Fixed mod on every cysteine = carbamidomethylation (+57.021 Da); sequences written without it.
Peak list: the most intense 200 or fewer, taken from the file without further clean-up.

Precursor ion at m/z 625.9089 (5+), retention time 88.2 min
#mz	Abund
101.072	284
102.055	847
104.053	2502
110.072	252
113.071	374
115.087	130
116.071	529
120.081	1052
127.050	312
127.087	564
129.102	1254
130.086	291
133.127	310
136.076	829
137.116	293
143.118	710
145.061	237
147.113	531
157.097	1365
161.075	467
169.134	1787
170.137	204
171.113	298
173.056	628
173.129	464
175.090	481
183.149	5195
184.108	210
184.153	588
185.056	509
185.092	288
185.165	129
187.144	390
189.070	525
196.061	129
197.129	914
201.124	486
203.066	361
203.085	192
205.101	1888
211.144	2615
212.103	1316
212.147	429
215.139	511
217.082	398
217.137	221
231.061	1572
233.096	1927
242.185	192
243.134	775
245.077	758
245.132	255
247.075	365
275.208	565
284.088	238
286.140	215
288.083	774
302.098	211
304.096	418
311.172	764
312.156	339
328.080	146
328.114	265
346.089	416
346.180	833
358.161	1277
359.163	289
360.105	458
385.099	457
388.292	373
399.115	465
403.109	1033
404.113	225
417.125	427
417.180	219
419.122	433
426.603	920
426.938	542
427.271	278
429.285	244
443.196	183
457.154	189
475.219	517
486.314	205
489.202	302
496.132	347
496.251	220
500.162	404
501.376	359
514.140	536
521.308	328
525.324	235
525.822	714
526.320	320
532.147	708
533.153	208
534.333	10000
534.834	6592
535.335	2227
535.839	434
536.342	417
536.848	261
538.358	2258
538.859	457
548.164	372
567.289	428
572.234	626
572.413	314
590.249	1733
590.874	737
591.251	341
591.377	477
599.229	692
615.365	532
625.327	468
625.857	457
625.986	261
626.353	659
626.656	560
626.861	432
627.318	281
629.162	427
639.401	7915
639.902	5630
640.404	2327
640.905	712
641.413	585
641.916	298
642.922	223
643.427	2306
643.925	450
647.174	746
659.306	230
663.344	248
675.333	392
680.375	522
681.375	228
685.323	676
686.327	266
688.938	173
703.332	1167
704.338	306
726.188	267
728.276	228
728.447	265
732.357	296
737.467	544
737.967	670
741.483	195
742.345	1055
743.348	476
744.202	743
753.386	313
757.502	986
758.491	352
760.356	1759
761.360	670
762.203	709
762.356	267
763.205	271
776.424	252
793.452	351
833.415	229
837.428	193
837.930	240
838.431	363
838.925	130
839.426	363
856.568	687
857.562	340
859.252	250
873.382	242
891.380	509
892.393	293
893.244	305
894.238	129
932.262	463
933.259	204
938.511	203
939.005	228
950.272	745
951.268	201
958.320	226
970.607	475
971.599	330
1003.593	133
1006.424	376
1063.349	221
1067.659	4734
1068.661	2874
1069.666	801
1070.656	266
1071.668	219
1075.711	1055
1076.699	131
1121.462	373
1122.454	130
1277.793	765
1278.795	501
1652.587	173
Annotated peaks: 147.113 y1 +K, 275.208 y2 +K, 388.292 y3 +L, 501.376 y4 +I, 572.413 y5 +A, 856.568 y8 +VNA, 970.607 y9 +N, 1067.659 y10 +P, 534.333 y10++, 590.874 y11++ +L, 1277.793 y12 +P, 639.401 y12++, 426.603 y12+++, 688.938 y13++ +V, 737.467 y14++ +P, 938.511 y18++, 233.096 b2 +TM, 346.180 b3 +L, 475.219 b4 +E, 590.249 b5 +D, 703.332 b6 +L, 760.356 b7 +G, 1006.424 b9 +MD, 1652.587 b15, 129.102 y1-H2O, 130.086 y1-NH3, 525.822 y10-NH3++, 572.234 b5-H2O, 685.323 b6-H2O, 742.345 b7-H2O, 873.382 b8-H2O, 205.101 a2, 732.357 a7, 143.118 LG-CO internal, 145.061 GD-CO internal, 161.075 GM-CO internal, 169.134 PV-CO internal, 171.113 LG internal, 173.056 GD internal, 183.149 PL-CO internal, 184.108 PN-CO internal, 189.070 GM internal, 197.129 PV internal, 203.066 DD-CO internal, 211.144 PL internal, 212.103 PN internal, 215.139 LE-CO internal, 217.082 ED-CO internal, 217.137 ML-CO internal, 231.061 DD internal, 242.185 LK internal, 243.134 LE internal, 245.077 ED internal, 245.132 ML internal, 247.075 MD internal, 284.088 DEG-H2O internal, 286.140 DLG internal, 288.083 GDD internal, 302.098 DEG internal, 304.096 GMD internal, 311.172 PNV internal, 312.156 DPV internal, 328.114 DDP internal, 346.089 DDD internal, 358.161 LED internal, 360.105 DDE internal, 403.109 GDDD internal, 417.125 DDEG internal, 417.180 DLGM internal, 419.122 GMDD internal, 489.202 MLED internal, 496.251 PNVNA internal, 521.308 PLPNV internal, 567.289 PNVNAA internal, 102.055 immonium E, 104.053 immonium M, 170.137 PV-CO internal M+1, 184.153 PL-CO internal M+1, 212.147 PL internal M+1, 359.163 LED internal M+1, 404.113 GDDD internal M+1, 426.938 y12+++ M+1, 427.271 y12+++ M+2, 526.320 y10-NH3++ M+1, 534.834 y10++ M+1, 535.335 y10++ M+2, 535.839 y10++ M+3, 591.251 b5 M+1, 591.377 y11++ M+1, 639.902 y12++ M+1, 640.404 y12++ M+2, 640.905 y12++ M+3, 686.327 b6-H2O M+1, 704.338 b6 M+1, 737.967 y14++ M+1, 743.348 b7-H2O M+1, 761.360 b7 M+1, 939.005 y18++ M+1, 1068.661 y10 M+1, 1069.666 y10 M+2, 1278.795 y12 M+1
Proposed peptides: {"TMLEDLGMDDEGDDDPVPLPNVNAAILKK": "99%"}
Share of listed intensity explained: 72%
Source protein: S-phase kinase-associated protein 1 (SKP1, P63208)

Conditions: Sampled organism(s): Homo sapiens. Sample details: extract: whole proteome; method: triplex SILAC (light/medium/heavy), basic reversed-phase fractionation, Q Exactive; silac mix: light DMSO, medium lenalidomide 1 uM, heavy lenalidomide 10 uM; fraction: 07. Protein cleavage by trypsin. The spectra were recorded with HCD fragmentation.